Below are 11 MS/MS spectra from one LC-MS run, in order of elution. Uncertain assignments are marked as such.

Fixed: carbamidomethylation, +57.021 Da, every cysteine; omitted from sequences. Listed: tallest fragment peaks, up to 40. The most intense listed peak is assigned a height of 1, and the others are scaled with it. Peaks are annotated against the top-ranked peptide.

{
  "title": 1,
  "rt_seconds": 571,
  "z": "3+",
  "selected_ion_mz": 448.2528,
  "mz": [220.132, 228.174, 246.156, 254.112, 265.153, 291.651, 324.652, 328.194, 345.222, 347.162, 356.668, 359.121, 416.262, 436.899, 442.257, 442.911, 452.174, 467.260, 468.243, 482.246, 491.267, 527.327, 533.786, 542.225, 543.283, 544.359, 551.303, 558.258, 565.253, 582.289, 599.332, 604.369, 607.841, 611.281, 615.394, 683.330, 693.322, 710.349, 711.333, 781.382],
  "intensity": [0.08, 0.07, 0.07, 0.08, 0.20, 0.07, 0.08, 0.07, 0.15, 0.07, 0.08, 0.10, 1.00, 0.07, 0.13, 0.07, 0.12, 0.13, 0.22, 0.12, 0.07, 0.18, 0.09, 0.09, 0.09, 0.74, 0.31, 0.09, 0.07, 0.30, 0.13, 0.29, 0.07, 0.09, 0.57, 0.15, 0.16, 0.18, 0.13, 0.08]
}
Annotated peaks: 246.156 = y2 | 291.651 = b5-NH3^2+ | 328.194 = y3-NH3 | 345.222 = y3 | 359.121 = internal-DNE | 416.262 = y4 | 442.257 = parent-H2O^3+ | 467.260 = b4-H2O | 468.243 = b4-NH3 | 527.327 = y5-NH3 | 544.359 = y5 | 551.303 = y10^2+ | 582.289 = b5-NH3 | 599.332 = y11-NH3^2+ | 607.841 = y11^2+ | 615.394 = y6 | 710.349 = b6-H2O | 711.333 = b6-NH3 | 781.382 = b7-H2O
First choice: QLKDNEAKAVAR, 0.99
Modifications: none | Monoisotopic mass: 1341.7365 Da | Bond coverage: 7 of 11 | From protein: Large ribosomal subunit protein uL22 (rplV, Q57CR3) | Residues: 9-20 | Organism: Brucella abortus | Observed mass: 1341.737 Da

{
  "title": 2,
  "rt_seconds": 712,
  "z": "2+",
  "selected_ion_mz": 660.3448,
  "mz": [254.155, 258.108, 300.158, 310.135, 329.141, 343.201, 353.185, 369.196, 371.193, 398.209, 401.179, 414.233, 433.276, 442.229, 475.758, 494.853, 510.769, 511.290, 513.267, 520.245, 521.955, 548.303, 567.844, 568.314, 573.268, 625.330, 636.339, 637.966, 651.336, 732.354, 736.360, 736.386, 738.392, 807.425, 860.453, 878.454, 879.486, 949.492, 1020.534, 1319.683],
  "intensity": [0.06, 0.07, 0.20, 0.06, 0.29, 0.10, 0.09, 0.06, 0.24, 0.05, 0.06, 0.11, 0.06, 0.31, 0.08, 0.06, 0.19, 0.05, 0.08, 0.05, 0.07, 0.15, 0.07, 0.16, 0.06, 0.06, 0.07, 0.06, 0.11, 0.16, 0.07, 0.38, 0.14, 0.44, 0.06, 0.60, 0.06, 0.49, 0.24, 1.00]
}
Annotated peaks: 300.158 = b3 | 353.185 = b4-H2O | 371.193 = b4 | 414.233 = a5 | 433.276 = y4 | 442.229 = b5 | 510.769 = y11^2+ | 513.267 = b6 | 548.303 = y5 | 651.336 = parent-H2O^2+ | 736.386 = y7 | 807.425 = y8 | 860.453 = y9-H2O | 878.454 = y9 | 949.492 = y10 | 1020.534 = y11 | 1319.683 = parent
First choice: ADIAAAATSDKSAK, 0.99
Modifications: none | Monoisotopic mass: 1318.6729 Da | Bond coverage: 7 of 13 | From protein: Excinuclease ABC subunit A (BruAb1_0841, Q57DS6) | Residues: 74-87 | Organism: Brucella abortus | Observed mass: 1318.675 Da

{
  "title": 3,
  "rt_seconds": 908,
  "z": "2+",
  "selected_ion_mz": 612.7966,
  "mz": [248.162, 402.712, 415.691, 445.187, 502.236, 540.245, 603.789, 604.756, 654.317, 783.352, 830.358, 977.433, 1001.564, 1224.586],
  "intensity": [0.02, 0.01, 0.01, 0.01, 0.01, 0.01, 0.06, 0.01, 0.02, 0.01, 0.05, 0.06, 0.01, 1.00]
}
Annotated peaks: 248.162 = y2 | 415.691 = b8^2+ | 603.789 = parent-H2O^2+ | 654.317 = y6 | 783.352 = y7 | 830.358 = b8 | 977.433 = b9 | 1224.586 = parent
First choice: GRLDESGDFTK, 0.90
Modifications: none | Monoisotopic mass: 1223.5782 Da | Bond coverage: 4 of 10 | From protein: Histidine--tRNA ligase (hisS, Q579Q8) | Residues: 219-229 | Organism: Brucella abortus | Observed mass: 1223.579 Da

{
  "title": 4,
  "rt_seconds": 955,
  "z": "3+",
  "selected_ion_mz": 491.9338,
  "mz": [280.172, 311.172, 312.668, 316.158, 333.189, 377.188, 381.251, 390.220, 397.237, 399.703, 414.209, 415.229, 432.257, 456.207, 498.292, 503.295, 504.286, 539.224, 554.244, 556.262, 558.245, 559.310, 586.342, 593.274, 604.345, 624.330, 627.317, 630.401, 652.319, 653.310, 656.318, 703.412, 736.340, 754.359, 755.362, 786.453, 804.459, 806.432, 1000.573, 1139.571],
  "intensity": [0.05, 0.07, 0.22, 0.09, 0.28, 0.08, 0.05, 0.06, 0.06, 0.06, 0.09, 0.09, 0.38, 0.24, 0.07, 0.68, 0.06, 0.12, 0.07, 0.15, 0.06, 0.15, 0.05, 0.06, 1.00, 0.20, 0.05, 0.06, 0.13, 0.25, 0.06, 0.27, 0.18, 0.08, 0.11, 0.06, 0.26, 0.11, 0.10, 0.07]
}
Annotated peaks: 333.189 = y3 | 377.188 = b7-H2O^2+ | 415.229 = y4-NH3 | 432.257 = y4 | 456.207 = b4-H2O | 498.292 = internal-PVTVT | 503.295 = y5 | 554.244 = b5-NH3 | 604.345 = y6 | 652.319 = b6-H2O | 653.310 = b6-NH3 | 703.412 = y7 | 754.359 = b7-NH3 | 786.453 = y8-H2O | 804.459 = y8 | 1000.573 = y10
First choice: QCGKPVTVTAVSAR, 0.99
Modifications: only the fixed ones | Monoisotopic mass: 1472.7769 Da | Bond coverage: 7 of 13 | From protein: Homoserine dehydrogenase (hom, Q57CM2) | Residues: 33-46 | Organism: Brucella abortus | Observed mass: 1472.780 Da

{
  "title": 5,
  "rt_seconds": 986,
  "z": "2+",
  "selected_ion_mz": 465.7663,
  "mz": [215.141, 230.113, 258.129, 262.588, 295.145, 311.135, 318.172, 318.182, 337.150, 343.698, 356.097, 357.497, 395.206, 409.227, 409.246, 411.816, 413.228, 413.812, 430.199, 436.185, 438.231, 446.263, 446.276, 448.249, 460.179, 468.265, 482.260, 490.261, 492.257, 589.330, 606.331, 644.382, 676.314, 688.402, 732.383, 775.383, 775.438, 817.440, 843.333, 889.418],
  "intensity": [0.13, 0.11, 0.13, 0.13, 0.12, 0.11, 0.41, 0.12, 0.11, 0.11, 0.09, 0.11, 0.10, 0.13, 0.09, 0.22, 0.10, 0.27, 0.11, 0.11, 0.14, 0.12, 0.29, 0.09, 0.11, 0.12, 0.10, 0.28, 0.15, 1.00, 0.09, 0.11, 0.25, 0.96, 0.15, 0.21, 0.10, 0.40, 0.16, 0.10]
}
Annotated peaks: 215.141 = a2 | 230.113 = internal-TAG | 318.182 = y4 | 409.227 = y9^2+ | 490.261 = y6 | 589.330 = y7 | 688.402 = y8 | 817.440 = y9
First choice: IEVVTAGGGK, 0.99
Modifications: none | Monoisotopic mass: 929.5182 Da | Bond coverage: 5 of 9 | From protein: DNA mismatch repair protein MutL (mutL, Q579M7) | Residues: 42-51 | Organism: Brucella abortus | Observed mass: 929.518 Da

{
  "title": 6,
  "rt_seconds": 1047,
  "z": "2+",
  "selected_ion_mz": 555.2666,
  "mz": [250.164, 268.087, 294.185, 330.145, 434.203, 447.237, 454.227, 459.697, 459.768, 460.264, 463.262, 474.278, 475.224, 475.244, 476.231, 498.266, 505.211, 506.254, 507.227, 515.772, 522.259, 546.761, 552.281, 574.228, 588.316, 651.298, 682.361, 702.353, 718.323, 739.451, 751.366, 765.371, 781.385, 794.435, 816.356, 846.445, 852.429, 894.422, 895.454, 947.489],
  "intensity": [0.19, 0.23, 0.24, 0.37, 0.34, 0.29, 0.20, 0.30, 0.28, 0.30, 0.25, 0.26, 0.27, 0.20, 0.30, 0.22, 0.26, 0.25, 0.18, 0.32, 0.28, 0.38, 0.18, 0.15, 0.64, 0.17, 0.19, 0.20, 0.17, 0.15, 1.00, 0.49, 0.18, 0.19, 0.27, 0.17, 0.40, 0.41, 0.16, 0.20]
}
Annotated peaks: 475.224 = y4 | 546.761 = parent-NH3^2+ | 588.316 = y5 | 751.366 = y6 | 852.429 = y7
First choice: GAETYIDNAR, 0.90
Modifications: none | Monoisotopic mass: 1108.5149 Da | Bond coverage: 4 of 9 | From protein: Translocation and assembly module TamB C-terminal domain-containing protein (BruAb1_0049, Q57FW7) | Residues: 386-395 | Organism: Brucella abortus | Observed mass: 1108.519 Da

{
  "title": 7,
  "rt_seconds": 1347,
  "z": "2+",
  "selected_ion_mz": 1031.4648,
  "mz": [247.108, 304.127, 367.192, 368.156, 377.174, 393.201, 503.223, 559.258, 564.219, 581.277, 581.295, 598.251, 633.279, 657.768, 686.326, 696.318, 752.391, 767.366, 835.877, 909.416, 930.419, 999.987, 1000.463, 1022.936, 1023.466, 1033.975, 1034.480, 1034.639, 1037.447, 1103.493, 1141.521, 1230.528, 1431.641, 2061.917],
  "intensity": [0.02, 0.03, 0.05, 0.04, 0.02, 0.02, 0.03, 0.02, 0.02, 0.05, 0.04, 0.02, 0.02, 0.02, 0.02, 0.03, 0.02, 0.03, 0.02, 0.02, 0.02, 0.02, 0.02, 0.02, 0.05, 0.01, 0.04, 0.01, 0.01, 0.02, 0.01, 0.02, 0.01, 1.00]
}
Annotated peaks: 247.108 = b2 | 304.127 = b3 | 367.192 = y3 | 503.223 = b5 | 581.295 = y5 | 696.318 = y6 | 767.366 = y7 | 835.877 = y16-NH3^2+ | 930.419 = y8 | 1000.463 = b11-H2O | 1022.936 = parent-NH3^2+ | 1431.641 = y13 | 2061.917 = parent
First choice: M(ox)VGAQAGTTQGNYADDVYGK, 0.90
Modifications: oxidation on M1 | Monoisotopic mass: 2060.9109 Da | Bond coverage: 9 of 19 | From protein: Amino acid ABC transporter, periplasmic amino acid-binding protein (BruAb2_0594, Q578C7) | Residues: 139-158 | Organism: Brucella abortus | Observed mass: 2060.915 Da

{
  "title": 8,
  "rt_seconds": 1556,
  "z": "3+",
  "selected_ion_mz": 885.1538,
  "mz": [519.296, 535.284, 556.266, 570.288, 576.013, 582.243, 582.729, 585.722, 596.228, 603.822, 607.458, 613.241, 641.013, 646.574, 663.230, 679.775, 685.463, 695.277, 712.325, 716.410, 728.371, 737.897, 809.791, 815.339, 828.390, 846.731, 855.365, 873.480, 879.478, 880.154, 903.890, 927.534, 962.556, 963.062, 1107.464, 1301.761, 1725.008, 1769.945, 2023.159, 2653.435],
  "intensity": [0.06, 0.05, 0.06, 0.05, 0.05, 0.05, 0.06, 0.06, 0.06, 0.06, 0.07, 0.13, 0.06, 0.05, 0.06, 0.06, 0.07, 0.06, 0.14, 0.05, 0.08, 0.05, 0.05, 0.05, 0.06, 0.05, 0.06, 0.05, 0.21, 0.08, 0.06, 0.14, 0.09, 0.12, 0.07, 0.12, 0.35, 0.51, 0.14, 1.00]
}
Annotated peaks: 712.325 = b7-H2O | 879.478 = parent-NH3^3+ | 962.556 = y20^2+ | 963.062 = y20^2+ iso1 | 1301.761 = y14 | 1725.008 = y18 | 2023.159 = y21 | 2653.435 = parent
First choice: QTGENTVAQPVVQPAPSAPKPVPAAAK, 0.60
Observed mass: 2652.440 Da

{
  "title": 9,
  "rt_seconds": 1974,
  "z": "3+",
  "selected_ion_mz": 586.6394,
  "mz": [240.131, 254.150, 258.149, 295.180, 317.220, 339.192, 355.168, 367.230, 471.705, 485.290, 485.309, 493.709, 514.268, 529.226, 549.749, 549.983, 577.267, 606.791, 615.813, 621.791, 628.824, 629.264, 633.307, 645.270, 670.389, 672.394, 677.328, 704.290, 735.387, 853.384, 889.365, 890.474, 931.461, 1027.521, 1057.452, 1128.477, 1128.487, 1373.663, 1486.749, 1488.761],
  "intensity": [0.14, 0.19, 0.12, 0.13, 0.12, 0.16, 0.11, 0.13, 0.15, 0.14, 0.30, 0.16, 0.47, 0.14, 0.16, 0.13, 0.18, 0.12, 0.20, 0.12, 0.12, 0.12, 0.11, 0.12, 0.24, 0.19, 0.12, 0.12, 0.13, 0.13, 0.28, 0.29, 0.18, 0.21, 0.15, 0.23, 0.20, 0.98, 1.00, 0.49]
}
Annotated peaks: 254.150 = b3-H2O | 317.220 = y3 | 485.309 = y5 | 514.268 = y10^2+ | 606.791 = y12-NH3^2+ | 670.389 = y7 | 890.474 = y9 | 1373.663 = y14 | 1486.749 = y15
First choice: GTLLGSMAHGYANPAAVK, 0.90
Modifications: none | Monoisotopic mass: 1756.8930 Da | Bond coverage: 7 of 17 | From protein: Probable sugar-binding periplasmic protein (BruAb2_0537, O06875) | Residues: 372-389 | Organism: Brucella abortus | Observed mass: 1756.896 Da

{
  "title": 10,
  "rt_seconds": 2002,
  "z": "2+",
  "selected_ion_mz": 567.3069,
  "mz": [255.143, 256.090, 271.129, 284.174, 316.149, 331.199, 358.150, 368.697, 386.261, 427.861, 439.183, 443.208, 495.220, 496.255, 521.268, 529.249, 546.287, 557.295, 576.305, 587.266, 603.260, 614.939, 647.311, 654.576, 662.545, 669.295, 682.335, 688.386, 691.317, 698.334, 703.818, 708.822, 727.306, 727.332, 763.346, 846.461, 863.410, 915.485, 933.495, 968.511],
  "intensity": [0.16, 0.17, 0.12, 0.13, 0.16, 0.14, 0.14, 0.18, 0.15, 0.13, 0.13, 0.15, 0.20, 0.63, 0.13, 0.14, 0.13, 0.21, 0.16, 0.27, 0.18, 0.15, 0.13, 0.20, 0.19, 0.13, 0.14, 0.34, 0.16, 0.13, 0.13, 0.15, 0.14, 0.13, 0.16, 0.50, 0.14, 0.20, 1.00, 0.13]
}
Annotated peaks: 316.149 = internal-SID | 557.295 = y5-H2O | 688.386 = y6 | 846.461 = y8 | 915.485 = y9-H2O | 933.495 = y9
First choice: SLSASIDELAK, 0.90
Modifications: none | Monoisotopic mass: 1132.5976 Da | Bond coverage: 3 of 10 | From protein: RepB, replication protein RepB (BruAb2_1139, Q576C6) | Residues: 36-46 | Organism: Brucella abortus | Observed mass: 1132.599 Da

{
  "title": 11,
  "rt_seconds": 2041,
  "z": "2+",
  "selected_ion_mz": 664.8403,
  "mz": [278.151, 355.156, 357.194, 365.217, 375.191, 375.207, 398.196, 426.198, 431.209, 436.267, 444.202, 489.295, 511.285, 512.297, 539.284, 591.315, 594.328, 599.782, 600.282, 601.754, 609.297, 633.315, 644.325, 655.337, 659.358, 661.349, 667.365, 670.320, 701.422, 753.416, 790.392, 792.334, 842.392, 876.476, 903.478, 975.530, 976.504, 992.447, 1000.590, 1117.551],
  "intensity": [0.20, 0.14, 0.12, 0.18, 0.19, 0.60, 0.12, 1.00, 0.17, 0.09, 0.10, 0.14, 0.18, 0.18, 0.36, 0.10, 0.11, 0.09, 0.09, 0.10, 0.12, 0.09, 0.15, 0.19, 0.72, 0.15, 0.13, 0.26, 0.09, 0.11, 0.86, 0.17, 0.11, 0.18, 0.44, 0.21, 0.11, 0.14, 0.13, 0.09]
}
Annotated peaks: 278.151 = y2 | 355.156 = b3 | 357.194 = y3-H2O | 375.207 = y3 | 426.198 = b4 | 511.285 = a5 | 539.284 = b5 | 659.358 = y6 | 670.320 = b6 | 790.392 = y7 | 903.478 = y8
First choice: (pyro)-QKDAIMGNIPMK, 0.99
Modifications: cyclisation to pyroglutamate on the N-terminus | Monoisotopic mass: 1327.6628 Da | Bond coverage: 6 of 11 | From protein: 3-oxoacyl-[acyl-carrier-protein] reductase (fabG, Q57EQ9) | Residues: 197-208 | Organism: Brucella abortus | Observed mass: 1327.666 Da

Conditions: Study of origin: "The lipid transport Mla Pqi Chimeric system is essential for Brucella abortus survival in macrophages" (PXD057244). The biological source of the sample is Brucella abortus. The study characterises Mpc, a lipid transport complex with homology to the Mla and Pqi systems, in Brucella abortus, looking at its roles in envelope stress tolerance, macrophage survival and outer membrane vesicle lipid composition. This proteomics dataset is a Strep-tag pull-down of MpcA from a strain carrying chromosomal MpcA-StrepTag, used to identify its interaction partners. Experimental condition: material: cell lysate; extract: Strep-tag affinity pull-down of MpcA (MagStrep XT beads). Protease: trypsin. The instrument was timsTOF Pro.